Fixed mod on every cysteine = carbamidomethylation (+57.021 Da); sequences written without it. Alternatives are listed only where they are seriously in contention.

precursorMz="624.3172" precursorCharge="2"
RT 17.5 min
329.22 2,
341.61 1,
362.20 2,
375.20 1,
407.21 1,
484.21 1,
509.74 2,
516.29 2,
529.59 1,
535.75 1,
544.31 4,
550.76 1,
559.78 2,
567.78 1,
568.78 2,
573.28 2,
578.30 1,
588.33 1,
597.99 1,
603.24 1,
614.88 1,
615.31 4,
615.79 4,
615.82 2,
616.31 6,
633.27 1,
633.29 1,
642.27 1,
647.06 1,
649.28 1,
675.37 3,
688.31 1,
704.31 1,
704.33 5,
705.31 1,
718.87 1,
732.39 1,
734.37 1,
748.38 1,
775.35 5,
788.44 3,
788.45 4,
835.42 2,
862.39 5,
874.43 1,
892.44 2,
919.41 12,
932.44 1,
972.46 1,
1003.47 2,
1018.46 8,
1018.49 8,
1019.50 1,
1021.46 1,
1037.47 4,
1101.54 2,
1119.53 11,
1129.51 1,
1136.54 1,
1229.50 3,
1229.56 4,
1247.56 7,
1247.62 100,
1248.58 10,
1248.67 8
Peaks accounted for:
m/z 375.20: y3 +EAR
m/z 633.29: y5 +EE
m/z 704.33: y6 +A
m/z 775.35: y7 +A
m/z 862.39: y8 +S
m/z 919.41: y9 +G
m/z 1018.49: y10 +V
m/z 509.74: y10²⁺
m/z 1119.53: y11 +T
m/z 329.22: b3 +KTV
m/z 544.31: b6 +GSA
m/z 615.31: prec-H2O²⁺
m/z 615.79: prec-NH3²⁺
m/z 1247.62: prec
Putative peptide: KTVGSAAEEEAR
Confidence in the match: firm
Other contenders: none
PTMs: none; Chemical formula: C50H86N16O21; Precursor error: +3.6 ppm; Intensity explained: 59%; Backbone bonds with an ion: 8 of 11; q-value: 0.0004; Species: Chryseobacterium nematophagum; Measured neutral mass: 1246.620 Da

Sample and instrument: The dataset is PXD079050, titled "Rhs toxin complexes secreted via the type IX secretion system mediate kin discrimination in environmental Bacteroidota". organism=Chryseobacterium nematophagum. The digesting enzyme was trypsin. Which instrument? timsTOF HT.